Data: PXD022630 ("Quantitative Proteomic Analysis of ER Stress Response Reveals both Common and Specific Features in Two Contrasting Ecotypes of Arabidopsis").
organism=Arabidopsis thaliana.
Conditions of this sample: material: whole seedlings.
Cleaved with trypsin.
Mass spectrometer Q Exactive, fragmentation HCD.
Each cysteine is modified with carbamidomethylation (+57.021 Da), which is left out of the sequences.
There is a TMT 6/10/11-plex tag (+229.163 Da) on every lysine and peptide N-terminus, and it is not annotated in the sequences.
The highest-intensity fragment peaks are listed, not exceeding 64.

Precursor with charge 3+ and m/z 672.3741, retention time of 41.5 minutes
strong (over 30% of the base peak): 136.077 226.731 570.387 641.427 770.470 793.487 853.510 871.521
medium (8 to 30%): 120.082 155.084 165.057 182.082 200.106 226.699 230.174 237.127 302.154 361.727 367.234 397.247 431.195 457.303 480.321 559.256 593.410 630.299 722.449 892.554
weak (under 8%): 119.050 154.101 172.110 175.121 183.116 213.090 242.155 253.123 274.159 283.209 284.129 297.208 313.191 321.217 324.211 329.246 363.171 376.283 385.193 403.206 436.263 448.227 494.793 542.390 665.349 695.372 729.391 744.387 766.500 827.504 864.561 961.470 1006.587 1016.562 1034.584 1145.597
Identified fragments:
- y1 +Y, 182.082
- y2 +A, 253.123
- b1 +H, 367.234
- b2 +I, 480.321
- b3 +L, 593.410
- b3++, 297.208
- b4 +E, 722.449
- b4++, 361.727
- b5 +A, 793.487
- b5++, 397.247
- b6 +V, 892.554
- y3-H2O, 363.171
- a6, 864.561
- internal-PG, 155.084
- internal-QA-CO, 172.110
- internal-QA, 200.106
- internal-IQ, 242.155
- internal-PGF, 302.154
- internal-QAI, 313.191
- internal-PGFE, 431.195
- internal-PGFEQ, 559.256
- internal-PGFEQA, 630.299
- F immonium, 120.082
- Y immonium, 136.077
- cleaved tag, 230.174
ID: HILEAVPGFEQAIQAY - 99%
Error: +13.8 ppm | Explained intensity: 54% | Measured neutral mass: 2014.100 Da | Cleavage: one end was not made by the enzyme | Residues the ladder does not order: P7-Q14